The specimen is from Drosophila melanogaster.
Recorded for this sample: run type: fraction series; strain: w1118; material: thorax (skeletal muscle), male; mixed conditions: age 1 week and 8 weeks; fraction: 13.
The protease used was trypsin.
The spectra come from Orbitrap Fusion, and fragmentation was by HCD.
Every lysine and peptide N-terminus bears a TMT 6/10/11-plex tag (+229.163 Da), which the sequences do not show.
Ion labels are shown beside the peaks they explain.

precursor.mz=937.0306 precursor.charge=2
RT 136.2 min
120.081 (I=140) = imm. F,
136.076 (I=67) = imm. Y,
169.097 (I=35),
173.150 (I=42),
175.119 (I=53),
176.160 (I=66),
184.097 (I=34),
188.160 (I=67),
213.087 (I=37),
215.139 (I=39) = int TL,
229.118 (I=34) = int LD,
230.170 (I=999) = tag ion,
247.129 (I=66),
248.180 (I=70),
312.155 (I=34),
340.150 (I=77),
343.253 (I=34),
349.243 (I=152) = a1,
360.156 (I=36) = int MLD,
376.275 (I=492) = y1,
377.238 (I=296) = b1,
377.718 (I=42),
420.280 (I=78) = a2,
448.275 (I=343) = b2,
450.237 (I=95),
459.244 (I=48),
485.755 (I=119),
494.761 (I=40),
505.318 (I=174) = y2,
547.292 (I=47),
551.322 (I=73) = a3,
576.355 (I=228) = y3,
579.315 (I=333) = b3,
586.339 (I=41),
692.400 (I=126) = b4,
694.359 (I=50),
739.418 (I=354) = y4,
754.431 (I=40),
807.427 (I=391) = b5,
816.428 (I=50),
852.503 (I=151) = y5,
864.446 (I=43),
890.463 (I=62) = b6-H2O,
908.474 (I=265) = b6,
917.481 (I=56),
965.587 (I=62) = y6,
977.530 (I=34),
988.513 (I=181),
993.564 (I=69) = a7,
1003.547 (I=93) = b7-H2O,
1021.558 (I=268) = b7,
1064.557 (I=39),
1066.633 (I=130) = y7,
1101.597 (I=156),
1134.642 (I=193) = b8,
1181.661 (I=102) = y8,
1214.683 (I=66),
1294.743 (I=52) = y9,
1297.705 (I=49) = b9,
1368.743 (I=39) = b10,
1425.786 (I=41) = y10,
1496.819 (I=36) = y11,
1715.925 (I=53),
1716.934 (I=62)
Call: FAMLDTLIYAEK
Confidence: 99%
Modifications: only the fixed ones | Calculated monoisotopic mass: 1872.0473 Da | Backbone bonds with an ion: 11 of 11 | Residues whose order the peaks leave open: none